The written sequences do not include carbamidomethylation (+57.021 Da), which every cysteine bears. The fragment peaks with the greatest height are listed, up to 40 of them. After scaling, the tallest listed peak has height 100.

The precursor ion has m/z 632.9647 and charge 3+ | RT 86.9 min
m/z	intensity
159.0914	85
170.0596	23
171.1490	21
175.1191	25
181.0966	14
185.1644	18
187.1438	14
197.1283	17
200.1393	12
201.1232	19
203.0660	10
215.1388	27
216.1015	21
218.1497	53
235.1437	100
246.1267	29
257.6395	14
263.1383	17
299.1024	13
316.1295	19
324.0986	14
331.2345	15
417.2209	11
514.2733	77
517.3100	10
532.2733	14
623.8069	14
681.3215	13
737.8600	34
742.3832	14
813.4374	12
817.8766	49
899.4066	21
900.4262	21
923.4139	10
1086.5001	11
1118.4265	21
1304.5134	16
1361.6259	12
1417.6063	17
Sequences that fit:
#1 VYCLDEAERDEWLAK, probability 99%
Modifications: only the fixed ones | Calculated monoisotopic mass: 1895.8724 Da | Error: -0.0 ppm | Share of listed intensity explained: 51% | Protein: DNA topoisomerase 4 subunit B (parE, Q5LU07) | Position in protein: 558-572 | Taxon: Ruegeria pomeroyi | Residues the ladder does not order: E6-E11, A14-K15
Fragment matches: 159.0914 imm. W, 200.1393 y2-H2O+, 201.1232 y2-NH3+, 218.1497 y2+, 235.1437 a2+, 263.1383 b2+, 316.1295 internal-EW, 324.0986 internal-YC, 331.2345 y3+, 517.3100 y4+, 623.8069 y10++, 681.3215 y11++, 737.8600 y12++, 817.8766 y13++, 899.4066 y14++, 1361.6259 y11+

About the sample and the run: Species in the dataset: Alteromonas macleodii and Ruegeria pomeroyi DSS-3. Sample details: strain: DSS-3; material: cells; medium: glucose + acetate. Proteins were cut into peptides with trypsin. What were the spectra measured on? Orbitrap Fusion.